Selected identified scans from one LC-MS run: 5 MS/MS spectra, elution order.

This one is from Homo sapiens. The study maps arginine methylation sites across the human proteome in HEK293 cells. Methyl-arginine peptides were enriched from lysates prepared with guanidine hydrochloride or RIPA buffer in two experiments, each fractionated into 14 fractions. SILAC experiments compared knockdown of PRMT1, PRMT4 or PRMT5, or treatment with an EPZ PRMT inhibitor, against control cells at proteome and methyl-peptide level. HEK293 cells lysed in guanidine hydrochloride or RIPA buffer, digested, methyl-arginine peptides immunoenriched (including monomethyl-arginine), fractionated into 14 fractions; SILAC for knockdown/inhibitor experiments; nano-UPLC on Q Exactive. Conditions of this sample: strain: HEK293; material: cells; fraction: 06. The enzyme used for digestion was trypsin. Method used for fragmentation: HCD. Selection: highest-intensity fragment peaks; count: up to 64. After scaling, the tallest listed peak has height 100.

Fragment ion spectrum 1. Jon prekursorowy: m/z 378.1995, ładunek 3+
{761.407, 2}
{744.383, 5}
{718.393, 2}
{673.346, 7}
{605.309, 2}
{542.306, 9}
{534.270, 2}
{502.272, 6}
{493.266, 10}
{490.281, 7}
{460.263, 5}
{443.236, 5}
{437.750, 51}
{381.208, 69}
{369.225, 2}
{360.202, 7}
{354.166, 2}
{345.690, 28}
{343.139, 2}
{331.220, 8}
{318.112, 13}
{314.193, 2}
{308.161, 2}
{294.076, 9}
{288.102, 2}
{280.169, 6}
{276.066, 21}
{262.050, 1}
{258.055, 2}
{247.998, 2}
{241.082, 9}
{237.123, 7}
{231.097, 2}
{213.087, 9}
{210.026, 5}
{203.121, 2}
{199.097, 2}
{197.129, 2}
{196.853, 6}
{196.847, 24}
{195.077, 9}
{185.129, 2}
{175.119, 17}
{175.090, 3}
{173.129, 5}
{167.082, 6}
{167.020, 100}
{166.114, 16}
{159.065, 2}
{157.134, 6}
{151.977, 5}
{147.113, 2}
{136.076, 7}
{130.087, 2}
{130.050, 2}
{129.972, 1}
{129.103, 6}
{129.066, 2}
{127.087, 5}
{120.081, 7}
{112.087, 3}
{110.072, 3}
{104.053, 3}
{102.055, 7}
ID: EQ[Deamidated]LAMVERR, confident
Bond coverage: 8 of 8; Order not shown by the fragments: none
Fragment ions: 175.119 is y1 | 331.220 is y2 | 166.114 is y2++ | 460.263 is y3 | 280.169 is y4++ | 345.690 is y5++ | 761.407 is y6 | 381.208 is y6++ | 437.750 is y7++ | 502.272 is y8++ | 314.193 is y2-NH3 | 443.236 is y3-NH3 | 542.306 is y4-NH3 | 673.346 is y5-NH3 | 744.383 is y6-NH3 | 493.266 is y8-H2O++ | 241.082 is b2-H2O | 354.166 is b3-H2O | 102.055 is a1 | 231.097 is a2 | 157.134 is int LA-CO | 185.129 is int LA | 104.053 is imm. M | 112.087 is imm. R-NH3

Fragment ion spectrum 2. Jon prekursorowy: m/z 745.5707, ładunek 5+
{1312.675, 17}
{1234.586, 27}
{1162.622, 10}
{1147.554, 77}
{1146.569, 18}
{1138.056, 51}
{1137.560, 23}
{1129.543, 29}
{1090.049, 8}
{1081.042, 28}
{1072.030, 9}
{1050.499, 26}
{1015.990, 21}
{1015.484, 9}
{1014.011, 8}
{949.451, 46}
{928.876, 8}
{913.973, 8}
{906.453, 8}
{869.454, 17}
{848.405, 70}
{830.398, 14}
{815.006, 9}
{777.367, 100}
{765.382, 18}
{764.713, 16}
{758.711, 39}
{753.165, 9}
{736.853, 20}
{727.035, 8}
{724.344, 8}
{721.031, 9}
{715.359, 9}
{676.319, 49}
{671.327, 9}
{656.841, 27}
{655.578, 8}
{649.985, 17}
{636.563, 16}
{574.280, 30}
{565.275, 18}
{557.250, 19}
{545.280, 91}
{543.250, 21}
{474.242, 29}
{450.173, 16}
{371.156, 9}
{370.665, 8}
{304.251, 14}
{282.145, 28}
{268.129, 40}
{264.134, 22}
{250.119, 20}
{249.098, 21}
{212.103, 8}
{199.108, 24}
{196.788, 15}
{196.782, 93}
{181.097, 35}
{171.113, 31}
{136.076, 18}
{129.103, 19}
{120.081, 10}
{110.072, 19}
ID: QHSNPGHAGPFPVVSVHNTTINPTSPTTATMANANR, fairly confident
Bond coverage: 10 of 35; Order not shown by the fragments: Q1-N22, P23-T24, N33-R36
Fragment ions: 474.242 is y4 | 545.280 is y5 | 676.319 is y6 | 777.367 is y7 | 848.405 is y8 | 949.451 is y9 | 1050.499 is y10 | 1147.554 is y11 | 574.280 is y11++ | 1234.586 is y12 | 1146.569 is b22++ | 764.713 is b22+++ | 1129.543 is y11-H2O | 565.275 is y11-H2O++ | 249.098 is b2-NH3 | 450.173 is b4-NH3 | 370.665 is b7-H2O++ | 371.156 is b7-NH3++ | 557.250 is b11-NH3++ | 1081.042 is b21-NH3++ | 1137.560 is b22-H2O++ | 1138.056 is b22-NH3++ | 171.113 is int PT-CO | 181.097 is int PT-H2O | 199.108 is int PT | 212.103 is int NP | 110.072 is imm. H | 120.081 is imm. F

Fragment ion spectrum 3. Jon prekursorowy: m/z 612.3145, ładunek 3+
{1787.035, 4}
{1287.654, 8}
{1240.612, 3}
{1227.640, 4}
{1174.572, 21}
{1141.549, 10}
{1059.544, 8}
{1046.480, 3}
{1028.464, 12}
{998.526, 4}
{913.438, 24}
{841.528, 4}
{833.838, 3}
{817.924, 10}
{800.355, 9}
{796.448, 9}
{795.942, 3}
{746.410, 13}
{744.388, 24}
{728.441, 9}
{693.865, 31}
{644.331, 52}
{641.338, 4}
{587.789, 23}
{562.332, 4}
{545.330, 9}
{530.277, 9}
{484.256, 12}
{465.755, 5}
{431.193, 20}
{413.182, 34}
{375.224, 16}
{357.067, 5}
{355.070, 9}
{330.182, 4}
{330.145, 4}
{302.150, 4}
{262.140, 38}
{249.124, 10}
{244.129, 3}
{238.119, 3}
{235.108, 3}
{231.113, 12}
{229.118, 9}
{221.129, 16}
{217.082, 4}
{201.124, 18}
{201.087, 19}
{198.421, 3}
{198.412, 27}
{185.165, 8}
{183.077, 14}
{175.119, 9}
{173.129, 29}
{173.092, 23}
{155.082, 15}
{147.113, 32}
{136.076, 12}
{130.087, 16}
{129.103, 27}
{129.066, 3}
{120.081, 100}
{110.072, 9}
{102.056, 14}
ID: EAFTVIDQ[Deamidated]NRDGIIDK, fairly confident; or EAFTVIDQN[Deamidated]RDGIIDK, doubtful
Bond coverage: 11 of 15; Order not shown by the fragments: E1-A2, N9-D11, G12-I13
Fragment ions for the leading candidate: 147.113 is y1 | 262.140 is y2 | 375.224 is y3 | 545.330 is y5 | 465.755 is y8++ | 1059.544 is y9 | 530.277 is y9++ | 1174.572 is y10 | 587.789 is y10++ | 1287.654 is y11 | 644.331 is y11++ | 693.865 is y12++ | 744.388 is y13++ | 817.924 is y14++ | 201.087 is b2 | 129.103 is y1-H2O | 130.087 is y1-NH3 | 244.129 is y2-H2O | 183.077 is b2-H2O | 330.145 is b3-H2O | 431.193 is b4-H2O | 102.056 is a1 | 173.092 is a2 | 173.129 is int TV-CO | 201.124 is int TV | 221.129 is int FT-CO | 229.118 is int ID | 231.113 is int FT-H2O | 249.124 is int FT | 120.081 is imm. F

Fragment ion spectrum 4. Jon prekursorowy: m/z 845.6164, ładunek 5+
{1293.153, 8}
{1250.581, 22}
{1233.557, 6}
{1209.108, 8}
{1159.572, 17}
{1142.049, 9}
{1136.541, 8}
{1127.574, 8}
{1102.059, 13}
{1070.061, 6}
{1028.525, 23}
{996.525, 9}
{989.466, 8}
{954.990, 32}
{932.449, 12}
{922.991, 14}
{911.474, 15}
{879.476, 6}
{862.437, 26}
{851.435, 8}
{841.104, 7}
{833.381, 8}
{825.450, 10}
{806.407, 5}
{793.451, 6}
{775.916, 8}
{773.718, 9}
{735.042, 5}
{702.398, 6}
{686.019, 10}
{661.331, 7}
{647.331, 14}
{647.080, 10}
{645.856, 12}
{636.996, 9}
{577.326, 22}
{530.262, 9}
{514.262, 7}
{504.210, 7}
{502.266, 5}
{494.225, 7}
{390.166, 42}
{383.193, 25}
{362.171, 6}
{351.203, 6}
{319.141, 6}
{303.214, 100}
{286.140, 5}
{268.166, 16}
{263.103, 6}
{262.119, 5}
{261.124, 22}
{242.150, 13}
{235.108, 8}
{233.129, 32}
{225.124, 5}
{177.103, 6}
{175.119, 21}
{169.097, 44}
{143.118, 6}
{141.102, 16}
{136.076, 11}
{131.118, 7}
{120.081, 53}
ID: LQSGQFGDVGFNPYEPAVDFFSGDVM[Oxidation]IHPVTNRPADKR, confident
Bond coverage: 22 of 37; Order not shown by the fragments: L1-Q2, S3-Q5, G7-D8, P13-E15, P16-A17, G23-D24, P29-D36
Fragment ions: 175.119 is y1 | 303.214 is y2 | 577.326 is y10++ | 645.856 is y11++ | 702.398 is y12++ | 775.916 is y13++ | 825.450 is y14++ | 911.474 is y16++ | 954.990 is y17++ | 636.996 is y17+++ | 1028.525 is y18++ | 686.019 is y18+++ | 1102.059 is y19++ | 735.042 is y19+++ | 1159.572 is y20++ | 1209.108 is y21++ | 806.407 is y21+++ | 1293.153 is y23++ | 862.437 is y23+++ | 242.150 is b2 | 514.262 is b5 | 661.331 is b6 | 833.381 is b8 | 932.449 is b9 | 989.466 is b10 | 1136.541 is b11 | 1250.581 is b12 | 793.451 is y14-CH4SO++ | 879.476 is y16-CH4SO++ | 922.991 is y17-CH4SO++ | 996.525 is y18-CH4SO++ | 1070.061 is y19-CH4SO++ | 1127.574 is y20-CH4SO++ | 225.124 is b2-NH3 | 1233.557 is b12-NH3 | 141.102 is int PA-CO | 169.097 is int PA | 233.129 is int PY-CO | 235.108 is int FS | 261.124 is int PY | 262.119 is int FN | 263.103 is int DF | 268.166 is int PAV | 286.140 is int AVD | 319.141 is int GFN | 362.171 is int VDF | 383.193 is int PAVD | 390.166 is int PYE | 504.210 is int NPYE | 530.262 is int PAVDF | 120.081 is imm. F | 136.076 is imm. Y

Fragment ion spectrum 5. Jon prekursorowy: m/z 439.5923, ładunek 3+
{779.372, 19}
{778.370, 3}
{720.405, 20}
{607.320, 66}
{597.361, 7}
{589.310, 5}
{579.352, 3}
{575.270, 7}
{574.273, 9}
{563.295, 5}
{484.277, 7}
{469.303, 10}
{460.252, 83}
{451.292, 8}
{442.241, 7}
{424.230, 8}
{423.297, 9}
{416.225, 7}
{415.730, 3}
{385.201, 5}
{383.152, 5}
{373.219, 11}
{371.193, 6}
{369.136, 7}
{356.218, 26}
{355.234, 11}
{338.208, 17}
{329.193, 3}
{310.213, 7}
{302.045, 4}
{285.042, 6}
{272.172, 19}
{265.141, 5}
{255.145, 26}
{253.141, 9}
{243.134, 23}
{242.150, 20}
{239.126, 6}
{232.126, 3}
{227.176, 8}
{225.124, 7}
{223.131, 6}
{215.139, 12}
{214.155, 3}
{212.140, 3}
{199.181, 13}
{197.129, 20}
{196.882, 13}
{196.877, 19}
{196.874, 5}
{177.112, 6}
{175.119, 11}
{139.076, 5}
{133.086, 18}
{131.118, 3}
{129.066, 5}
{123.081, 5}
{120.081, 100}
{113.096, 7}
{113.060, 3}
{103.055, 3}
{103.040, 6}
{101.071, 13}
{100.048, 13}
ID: ELLIQIFSTPR, confident
Bond coverage: 9 of 10; Order not shown by the fragments: E1-L2
Fragment ions: 175.119 is y1 | 272.172 is y2 | 373.219 is y3 | 460.252 is y4 | 607.320 is y5 | 720.405 is y6 | 243.134 is b2 | 356.218 is b3 | 469.303 is b4 | 597.361 is b5 | 255.145 is y2-NH3 | 442.241 is y4-H2O | 589.310 is y5-H2O | 415.730 is y7-H2O++ | 416.225 is y7-NH3++ | 225.124 is b2-H2O | 338.208 is b3-H2O | 451.292 is b4-H2O | 579.352 is b5-H2O | 215.139 is a2 | 199.181 is int LL-CO | 214.155 is int IQ-CO | 227.176 is int LL | 242.150 is int IQ | 355.234 is int LIQ | 101.071 is imm. Q | 120.081 is imm. F